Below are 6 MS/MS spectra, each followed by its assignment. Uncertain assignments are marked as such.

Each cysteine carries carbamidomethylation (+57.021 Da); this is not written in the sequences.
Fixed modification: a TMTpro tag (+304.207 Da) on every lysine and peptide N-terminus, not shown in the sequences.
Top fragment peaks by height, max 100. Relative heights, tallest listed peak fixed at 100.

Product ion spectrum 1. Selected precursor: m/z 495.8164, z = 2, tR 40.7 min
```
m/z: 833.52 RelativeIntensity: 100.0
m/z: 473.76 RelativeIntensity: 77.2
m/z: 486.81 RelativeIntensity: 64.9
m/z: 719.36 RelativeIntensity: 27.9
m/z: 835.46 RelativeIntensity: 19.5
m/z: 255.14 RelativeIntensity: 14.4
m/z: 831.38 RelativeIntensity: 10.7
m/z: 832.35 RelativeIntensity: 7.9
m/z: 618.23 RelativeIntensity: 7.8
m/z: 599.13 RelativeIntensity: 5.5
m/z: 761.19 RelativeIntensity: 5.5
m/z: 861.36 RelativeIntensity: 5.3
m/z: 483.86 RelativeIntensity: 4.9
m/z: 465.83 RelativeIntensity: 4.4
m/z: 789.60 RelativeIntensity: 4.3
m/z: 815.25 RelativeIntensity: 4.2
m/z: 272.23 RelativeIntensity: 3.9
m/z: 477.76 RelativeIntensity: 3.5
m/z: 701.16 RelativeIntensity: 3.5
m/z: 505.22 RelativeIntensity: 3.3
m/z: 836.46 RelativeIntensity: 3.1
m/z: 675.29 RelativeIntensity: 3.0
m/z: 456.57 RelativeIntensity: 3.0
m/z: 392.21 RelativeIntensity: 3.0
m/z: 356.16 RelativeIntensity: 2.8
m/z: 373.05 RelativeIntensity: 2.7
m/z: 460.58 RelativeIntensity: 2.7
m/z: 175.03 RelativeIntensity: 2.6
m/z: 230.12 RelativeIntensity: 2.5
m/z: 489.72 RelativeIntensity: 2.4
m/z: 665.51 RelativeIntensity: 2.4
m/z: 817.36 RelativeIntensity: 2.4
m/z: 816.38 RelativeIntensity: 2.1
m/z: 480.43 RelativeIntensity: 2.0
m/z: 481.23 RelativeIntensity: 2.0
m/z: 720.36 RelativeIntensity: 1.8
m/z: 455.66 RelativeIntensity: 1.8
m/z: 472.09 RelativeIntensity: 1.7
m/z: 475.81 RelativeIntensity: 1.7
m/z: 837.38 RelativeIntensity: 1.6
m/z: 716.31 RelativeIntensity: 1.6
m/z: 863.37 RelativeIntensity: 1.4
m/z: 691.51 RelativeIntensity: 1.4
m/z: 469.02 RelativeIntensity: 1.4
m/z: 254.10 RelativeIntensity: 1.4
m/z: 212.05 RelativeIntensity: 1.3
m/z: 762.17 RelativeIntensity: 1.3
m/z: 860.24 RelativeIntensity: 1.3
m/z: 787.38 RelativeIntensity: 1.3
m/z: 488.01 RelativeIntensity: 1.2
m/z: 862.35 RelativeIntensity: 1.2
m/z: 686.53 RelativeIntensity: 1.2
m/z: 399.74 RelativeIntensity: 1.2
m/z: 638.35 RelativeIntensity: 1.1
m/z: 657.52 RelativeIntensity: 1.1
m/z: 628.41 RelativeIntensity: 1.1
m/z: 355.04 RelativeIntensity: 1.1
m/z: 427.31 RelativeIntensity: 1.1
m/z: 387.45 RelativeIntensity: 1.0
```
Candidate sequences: no confident match

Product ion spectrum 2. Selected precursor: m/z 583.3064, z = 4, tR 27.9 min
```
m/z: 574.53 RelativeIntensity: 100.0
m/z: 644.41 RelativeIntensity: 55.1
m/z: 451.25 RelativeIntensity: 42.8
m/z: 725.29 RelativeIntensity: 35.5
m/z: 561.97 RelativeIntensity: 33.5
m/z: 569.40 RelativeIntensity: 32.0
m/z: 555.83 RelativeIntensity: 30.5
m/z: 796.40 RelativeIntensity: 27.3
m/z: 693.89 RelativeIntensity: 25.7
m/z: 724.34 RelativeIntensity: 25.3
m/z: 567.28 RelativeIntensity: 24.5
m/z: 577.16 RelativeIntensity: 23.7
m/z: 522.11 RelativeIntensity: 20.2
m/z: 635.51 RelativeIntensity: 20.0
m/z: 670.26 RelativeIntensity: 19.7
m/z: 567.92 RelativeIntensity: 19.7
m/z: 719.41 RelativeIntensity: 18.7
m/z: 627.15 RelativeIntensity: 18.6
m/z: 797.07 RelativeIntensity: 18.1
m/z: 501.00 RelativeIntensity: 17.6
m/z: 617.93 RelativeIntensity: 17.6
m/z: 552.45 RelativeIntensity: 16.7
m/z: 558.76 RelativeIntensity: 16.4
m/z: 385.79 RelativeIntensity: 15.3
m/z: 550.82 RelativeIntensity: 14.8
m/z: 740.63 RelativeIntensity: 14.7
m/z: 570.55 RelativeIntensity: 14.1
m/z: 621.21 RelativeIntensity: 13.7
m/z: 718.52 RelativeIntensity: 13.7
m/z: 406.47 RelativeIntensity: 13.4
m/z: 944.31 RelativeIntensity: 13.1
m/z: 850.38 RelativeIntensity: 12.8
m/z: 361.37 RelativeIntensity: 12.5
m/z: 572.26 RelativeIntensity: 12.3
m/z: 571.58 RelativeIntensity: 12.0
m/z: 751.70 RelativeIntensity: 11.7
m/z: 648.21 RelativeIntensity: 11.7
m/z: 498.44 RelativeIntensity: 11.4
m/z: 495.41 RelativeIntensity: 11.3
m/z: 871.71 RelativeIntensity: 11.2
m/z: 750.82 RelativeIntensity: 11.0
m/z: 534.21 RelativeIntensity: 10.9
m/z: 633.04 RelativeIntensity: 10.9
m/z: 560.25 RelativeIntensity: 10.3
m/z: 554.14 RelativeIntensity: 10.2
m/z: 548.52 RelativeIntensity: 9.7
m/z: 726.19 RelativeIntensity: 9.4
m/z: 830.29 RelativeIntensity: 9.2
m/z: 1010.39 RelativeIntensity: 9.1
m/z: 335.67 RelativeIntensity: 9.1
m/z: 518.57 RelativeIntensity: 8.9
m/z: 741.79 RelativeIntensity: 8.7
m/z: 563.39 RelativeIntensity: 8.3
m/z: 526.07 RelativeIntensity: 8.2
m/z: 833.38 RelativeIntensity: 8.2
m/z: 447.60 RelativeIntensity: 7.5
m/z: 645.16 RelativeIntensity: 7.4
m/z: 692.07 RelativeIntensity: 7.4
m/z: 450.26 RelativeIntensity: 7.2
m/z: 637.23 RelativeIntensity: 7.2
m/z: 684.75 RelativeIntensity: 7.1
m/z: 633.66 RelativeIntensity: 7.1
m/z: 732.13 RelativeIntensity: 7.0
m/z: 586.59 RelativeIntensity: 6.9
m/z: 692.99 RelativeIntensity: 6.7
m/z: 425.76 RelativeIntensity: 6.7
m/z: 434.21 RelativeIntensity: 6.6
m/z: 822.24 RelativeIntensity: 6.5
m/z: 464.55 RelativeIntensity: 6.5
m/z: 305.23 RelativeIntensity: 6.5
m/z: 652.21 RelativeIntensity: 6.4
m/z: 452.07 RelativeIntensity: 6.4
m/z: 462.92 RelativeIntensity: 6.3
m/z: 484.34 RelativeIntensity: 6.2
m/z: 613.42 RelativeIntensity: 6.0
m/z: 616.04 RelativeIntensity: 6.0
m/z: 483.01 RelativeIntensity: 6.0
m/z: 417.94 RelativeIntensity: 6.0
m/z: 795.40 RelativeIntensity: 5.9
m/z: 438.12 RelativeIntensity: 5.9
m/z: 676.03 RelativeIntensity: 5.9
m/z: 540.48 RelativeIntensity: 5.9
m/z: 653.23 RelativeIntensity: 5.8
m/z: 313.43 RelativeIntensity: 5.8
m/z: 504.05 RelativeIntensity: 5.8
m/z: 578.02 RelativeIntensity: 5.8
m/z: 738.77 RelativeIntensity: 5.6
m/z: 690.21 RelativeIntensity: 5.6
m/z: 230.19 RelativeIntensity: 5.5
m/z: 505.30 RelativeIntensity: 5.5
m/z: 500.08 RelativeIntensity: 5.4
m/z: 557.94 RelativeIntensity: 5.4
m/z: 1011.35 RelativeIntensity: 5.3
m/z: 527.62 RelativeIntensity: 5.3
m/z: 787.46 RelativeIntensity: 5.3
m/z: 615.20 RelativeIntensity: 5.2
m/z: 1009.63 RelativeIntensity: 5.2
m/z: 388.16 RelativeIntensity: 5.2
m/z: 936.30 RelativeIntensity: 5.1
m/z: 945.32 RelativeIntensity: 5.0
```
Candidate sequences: not identified

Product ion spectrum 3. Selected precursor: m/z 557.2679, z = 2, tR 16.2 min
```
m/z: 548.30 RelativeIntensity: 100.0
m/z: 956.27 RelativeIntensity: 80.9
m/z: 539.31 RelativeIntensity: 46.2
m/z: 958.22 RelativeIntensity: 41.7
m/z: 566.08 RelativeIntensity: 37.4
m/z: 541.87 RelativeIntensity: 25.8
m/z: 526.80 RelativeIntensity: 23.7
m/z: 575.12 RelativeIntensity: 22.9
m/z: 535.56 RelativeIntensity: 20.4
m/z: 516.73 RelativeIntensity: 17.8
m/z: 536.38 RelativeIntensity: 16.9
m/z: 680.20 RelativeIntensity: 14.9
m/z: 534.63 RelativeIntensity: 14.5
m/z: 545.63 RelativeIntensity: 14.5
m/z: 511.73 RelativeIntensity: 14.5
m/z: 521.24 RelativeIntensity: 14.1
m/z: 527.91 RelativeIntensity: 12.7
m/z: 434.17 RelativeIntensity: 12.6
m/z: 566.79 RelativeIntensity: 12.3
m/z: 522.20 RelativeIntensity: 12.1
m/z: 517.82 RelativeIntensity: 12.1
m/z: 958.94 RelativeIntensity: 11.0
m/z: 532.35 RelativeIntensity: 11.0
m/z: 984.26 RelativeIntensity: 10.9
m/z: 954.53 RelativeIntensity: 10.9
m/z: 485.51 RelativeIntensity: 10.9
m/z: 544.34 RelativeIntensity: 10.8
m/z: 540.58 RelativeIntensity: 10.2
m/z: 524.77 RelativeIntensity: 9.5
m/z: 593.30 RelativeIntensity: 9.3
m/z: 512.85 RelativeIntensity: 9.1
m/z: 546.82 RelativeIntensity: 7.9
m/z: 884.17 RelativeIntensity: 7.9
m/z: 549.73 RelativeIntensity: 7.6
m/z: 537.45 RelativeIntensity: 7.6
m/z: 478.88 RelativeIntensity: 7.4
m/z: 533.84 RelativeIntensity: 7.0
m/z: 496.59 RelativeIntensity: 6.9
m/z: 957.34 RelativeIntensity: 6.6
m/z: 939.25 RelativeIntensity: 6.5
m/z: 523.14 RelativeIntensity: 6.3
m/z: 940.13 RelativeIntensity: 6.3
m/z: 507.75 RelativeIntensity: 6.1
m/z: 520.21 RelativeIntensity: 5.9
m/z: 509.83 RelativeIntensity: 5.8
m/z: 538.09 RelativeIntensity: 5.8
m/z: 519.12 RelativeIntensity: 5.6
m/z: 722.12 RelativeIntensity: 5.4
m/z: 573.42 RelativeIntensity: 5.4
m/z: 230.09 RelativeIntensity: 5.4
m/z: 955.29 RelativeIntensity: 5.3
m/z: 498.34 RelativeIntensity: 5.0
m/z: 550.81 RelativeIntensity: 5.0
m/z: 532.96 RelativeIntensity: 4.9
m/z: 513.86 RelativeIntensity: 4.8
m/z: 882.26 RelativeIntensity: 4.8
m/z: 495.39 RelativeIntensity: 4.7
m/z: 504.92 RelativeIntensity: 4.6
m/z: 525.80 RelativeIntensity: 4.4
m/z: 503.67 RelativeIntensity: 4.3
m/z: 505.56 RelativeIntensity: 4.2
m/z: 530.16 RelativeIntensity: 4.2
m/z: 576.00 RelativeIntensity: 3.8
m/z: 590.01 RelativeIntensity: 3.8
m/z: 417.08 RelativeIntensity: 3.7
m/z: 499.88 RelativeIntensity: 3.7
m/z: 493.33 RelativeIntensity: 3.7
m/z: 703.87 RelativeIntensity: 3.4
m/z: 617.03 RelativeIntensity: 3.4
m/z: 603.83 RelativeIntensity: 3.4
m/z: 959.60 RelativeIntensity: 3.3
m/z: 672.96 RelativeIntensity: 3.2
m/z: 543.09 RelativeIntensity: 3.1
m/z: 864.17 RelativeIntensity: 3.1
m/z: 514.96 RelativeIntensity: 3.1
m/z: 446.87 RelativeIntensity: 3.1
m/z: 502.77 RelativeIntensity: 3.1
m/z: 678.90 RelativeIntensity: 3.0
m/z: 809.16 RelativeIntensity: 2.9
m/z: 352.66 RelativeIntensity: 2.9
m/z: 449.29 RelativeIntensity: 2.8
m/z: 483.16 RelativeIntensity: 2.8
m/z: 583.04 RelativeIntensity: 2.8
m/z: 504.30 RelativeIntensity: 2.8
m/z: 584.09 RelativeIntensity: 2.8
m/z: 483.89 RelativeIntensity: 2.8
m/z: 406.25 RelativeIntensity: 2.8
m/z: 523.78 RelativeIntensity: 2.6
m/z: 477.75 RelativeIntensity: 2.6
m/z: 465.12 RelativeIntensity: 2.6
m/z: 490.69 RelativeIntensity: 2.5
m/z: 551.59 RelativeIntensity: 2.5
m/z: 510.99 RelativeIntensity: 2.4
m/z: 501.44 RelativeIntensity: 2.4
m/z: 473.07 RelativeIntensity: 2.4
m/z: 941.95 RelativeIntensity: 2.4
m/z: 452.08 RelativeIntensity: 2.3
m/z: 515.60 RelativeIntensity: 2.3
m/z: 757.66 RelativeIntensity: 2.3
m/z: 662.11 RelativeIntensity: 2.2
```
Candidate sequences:
- ESSNCGR [0.35]
- ENSSCGR [0.25]
More than one peptide fits the precursor and some of the fragments.
Annotation, taking the likeliest candidate:
* 406.25 = a1
* 434.17 = b1
* 493.33 = a2
* 521.24 = b2
* 548.30 = precursor-H2O²⁺
* 575.12 = y5-H2O
* 576.00 = y5-H2O 13C
* 593.30 = y5
* 680.20 = y6
* 882.26 = b5
* 939.25 = b6

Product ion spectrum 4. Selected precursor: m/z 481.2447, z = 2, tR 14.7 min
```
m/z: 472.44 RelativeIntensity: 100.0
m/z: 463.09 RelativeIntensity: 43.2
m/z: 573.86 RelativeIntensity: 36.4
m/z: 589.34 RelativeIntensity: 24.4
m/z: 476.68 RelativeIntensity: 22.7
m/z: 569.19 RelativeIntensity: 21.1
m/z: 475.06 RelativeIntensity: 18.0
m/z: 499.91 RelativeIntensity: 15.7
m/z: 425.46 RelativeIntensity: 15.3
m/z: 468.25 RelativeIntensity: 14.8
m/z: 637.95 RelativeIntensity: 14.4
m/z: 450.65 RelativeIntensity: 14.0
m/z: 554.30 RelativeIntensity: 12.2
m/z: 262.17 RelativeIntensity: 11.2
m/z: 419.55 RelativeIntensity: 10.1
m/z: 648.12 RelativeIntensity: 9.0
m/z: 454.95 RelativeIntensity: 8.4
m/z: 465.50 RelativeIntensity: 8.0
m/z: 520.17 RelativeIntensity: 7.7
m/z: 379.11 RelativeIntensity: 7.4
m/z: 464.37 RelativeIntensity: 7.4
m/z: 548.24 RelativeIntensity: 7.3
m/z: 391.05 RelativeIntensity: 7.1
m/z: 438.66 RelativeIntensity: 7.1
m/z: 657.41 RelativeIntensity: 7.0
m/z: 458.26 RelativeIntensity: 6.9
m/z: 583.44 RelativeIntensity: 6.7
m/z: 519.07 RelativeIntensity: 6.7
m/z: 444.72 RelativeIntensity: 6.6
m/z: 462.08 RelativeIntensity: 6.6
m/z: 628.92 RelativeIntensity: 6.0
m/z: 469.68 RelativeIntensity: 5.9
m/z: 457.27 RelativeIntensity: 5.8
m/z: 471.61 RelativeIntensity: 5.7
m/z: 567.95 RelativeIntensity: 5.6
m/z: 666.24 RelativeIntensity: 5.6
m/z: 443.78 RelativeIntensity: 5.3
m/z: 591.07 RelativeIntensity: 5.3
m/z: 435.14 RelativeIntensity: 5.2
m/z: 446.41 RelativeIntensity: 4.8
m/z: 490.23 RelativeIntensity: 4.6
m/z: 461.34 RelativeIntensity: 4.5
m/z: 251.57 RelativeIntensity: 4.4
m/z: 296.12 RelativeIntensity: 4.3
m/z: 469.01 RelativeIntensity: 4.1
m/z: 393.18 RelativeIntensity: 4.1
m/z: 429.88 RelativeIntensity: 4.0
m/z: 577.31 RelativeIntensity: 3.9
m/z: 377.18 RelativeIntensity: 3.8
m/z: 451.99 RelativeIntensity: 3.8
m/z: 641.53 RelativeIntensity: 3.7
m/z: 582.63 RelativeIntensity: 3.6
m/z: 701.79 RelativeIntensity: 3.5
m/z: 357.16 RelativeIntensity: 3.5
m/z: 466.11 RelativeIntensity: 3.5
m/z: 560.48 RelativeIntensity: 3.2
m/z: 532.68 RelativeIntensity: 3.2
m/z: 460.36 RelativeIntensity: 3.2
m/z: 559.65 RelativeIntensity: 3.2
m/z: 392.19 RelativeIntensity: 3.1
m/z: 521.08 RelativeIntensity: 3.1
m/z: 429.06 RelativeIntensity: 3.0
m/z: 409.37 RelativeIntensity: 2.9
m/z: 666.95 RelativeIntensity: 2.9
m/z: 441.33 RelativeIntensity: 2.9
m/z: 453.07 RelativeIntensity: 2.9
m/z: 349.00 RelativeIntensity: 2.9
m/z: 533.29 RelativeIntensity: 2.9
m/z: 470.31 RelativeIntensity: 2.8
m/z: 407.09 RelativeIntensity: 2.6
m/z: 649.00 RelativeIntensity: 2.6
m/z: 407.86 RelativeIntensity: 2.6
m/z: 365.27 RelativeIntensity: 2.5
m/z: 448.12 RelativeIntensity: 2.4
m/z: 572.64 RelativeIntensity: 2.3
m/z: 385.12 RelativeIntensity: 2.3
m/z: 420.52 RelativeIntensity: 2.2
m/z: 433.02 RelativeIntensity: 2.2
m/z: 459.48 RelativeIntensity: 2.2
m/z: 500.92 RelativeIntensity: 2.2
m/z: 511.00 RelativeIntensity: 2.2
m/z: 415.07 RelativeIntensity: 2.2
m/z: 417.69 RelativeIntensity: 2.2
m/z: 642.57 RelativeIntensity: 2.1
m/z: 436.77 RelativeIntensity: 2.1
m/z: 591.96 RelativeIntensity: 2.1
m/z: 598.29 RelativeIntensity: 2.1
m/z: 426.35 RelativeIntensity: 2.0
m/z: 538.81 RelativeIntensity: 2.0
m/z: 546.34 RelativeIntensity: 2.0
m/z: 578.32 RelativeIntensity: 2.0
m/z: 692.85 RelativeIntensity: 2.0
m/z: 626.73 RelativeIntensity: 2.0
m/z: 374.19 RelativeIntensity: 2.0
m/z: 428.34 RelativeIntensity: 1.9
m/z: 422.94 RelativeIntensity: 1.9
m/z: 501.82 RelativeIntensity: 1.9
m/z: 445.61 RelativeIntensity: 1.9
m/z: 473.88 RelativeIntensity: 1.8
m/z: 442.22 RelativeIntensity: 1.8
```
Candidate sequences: not identified

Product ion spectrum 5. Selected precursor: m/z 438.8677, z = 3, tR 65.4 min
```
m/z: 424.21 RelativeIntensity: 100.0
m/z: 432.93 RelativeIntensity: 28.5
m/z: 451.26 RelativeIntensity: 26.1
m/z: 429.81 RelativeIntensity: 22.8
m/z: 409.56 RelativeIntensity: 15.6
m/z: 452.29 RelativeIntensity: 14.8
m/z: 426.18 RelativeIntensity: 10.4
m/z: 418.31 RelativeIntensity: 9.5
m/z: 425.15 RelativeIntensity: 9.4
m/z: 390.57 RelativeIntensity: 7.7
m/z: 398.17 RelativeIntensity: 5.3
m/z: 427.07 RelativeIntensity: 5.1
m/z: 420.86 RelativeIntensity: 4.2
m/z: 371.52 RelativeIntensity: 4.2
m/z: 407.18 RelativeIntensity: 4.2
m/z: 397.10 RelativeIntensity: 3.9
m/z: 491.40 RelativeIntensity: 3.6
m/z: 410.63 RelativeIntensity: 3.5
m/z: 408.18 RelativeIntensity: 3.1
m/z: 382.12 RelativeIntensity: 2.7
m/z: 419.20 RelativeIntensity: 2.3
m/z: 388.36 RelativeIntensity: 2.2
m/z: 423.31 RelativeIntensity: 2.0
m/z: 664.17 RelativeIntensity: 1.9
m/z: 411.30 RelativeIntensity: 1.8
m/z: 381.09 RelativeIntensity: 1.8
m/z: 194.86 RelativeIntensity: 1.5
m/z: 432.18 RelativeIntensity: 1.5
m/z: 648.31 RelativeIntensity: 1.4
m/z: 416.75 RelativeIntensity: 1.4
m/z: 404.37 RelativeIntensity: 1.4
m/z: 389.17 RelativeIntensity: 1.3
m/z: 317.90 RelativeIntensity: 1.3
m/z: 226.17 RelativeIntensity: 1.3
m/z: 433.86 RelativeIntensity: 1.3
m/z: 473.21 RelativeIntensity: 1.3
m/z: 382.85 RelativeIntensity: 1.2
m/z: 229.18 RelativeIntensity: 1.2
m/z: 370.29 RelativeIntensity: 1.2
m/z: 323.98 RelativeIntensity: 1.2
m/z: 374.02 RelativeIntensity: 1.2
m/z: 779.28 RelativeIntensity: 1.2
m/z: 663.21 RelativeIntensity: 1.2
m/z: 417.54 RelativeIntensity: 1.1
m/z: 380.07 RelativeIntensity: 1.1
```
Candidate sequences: no confident match

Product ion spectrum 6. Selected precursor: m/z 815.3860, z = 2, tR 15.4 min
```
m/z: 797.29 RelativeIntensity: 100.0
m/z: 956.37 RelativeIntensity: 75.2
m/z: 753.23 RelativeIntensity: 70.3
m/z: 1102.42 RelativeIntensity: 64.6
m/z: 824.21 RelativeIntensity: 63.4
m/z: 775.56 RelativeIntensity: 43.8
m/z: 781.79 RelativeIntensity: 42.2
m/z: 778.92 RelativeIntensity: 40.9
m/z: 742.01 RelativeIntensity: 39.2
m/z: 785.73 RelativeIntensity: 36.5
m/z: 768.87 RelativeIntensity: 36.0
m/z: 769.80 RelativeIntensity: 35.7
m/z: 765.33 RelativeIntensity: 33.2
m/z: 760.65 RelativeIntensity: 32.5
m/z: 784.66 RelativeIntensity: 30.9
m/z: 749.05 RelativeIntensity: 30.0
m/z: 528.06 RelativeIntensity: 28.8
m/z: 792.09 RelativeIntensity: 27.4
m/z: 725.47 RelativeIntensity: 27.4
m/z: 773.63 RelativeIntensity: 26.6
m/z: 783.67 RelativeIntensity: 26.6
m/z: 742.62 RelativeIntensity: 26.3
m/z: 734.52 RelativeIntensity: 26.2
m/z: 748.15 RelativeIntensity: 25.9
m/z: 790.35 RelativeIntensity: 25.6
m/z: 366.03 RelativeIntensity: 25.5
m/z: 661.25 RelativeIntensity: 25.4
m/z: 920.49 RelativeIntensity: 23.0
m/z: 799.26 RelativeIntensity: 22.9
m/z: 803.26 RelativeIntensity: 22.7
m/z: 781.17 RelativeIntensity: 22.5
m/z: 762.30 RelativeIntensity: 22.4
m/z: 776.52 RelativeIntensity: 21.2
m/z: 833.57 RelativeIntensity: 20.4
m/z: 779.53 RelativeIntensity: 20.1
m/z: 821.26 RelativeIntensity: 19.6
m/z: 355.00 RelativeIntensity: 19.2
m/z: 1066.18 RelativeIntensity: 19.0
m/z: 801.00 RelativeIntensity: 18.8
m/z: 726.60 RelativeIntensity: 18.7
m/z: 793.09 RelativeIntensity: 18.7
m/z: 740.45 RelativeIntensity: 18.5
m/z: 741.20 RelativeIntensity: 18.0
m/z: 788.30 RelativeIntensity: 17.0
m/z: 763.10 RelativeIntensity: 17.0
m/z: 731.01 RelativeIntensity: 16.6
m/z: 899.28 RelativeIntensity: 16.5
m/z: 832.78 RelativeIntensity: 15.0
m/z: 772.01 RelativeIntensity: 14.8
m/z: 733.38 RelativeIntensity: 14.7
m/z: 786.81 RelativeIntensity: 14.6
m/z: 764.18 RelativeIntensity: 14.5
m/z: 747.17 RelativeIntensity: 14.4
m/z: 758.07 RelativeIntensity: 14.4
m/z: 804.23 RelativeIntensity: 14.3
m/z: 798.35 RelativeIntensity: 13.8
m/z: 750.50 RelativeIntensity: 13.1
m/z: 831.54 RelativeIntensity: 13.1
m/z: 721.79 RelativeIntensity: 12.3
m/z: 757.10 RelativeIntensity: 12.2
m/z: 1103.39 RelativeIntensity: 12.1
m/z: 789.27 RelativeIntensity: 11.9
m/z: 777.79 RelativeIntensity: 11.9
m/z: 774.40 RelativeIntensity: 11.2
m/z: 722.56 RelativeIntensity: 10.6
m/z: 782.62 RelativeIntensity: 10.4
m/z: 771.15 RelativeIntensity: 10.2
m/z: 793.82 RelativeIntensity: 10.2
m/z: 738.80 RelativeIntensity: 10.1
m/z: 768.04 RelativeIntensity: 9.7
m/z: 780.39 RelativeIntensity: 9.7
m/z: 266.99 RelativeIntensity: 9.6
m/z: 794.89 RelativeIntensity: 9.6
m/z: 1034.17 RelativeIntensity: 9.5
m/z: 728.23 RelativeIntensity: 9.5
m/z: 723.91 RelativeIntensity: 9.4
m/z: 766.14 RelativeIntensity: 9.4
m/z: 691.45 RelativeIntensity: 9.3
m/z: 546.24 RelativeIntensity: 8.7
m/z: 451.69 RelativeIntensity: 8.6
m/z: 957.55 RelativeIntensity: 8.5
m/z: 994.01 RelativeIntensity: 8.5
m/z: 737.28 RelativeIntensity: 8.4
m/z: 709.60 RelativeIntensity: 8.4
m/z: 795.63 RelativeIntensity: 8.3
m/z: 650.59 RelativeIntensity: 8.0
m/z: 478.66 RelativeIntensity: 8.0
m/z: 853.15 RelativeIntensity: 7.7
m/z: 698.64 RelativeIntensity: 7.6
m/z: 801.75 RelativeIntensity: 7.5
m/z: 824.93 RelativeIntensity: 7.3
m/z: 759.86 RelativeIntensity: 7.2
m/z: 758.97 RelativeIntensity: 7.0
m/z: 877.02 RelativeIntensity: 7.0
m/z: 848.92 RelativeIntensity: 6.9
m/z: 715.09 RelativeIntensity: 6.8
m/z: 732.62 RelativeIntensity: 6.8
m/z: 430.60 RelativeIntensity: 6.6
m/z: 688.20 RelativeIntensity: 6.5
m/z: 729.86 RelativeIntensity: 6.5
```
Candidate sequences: no confident match

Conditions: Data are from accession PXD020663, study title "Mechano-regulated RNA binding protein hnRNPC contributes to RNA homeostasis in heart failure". The sample was obtained from Homo sapiens. Enzyme used for proteolysis: trypsin. The mass spectrometer used was Orbitrap Fusion Lumos, with CID as the fragmentation method. Fragments were measured at unit resolution, so match them within 0.5 m/z.